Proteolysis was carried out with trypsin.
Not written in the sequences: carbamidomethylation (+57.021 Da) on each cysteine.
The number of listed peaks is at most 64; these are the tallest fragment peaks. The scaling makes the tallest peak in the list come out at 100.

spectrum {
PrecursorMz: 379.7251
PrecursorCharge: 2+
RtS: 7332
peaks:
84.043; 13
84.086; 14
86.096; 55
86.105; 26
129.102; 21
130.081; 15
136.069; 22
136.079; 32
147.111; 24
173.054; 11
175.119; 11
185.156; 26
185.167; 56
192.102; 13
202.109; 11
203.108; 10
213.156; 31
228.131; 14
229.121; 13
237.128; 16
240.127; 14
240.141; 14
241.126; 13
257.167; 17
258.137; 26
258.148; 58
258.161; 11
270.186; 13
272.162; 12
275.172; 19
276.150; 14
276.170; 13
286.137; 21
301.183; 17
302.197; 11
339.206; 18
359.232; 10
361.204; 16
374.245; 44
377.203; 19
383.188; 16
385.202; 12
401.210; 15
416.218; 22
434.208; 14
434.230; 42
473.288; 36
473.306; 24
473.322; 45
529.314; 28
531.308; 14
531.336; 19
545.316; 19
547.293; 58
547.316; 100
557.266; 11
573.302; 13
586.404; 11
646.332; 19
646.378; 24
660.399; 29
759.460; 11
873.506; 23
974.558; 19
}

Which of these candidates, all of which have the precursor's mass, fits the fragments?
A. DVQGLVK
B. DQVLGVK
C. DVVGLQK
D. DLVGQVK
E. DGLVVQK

DGLVVQK, choice E. b and y ions matched in the spectrum: 1 for A, 1 for B, 2 for C, 4 for D and 8 for E.

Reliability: confident
Ion assignments: 84.043 = Q-NH3 immonium | 86.096 = L/I immonium | 129.102 = y1-H2O | 130.081 = y1-NH3 | 147.111 = y1 | 173.054 = b2 | 258.148 = a3 | 275.172 = y2 | 286.137 = b3 | 374.245 = y3 | 385.202 = b4 | 473.306 = y4 | 586.404 = y5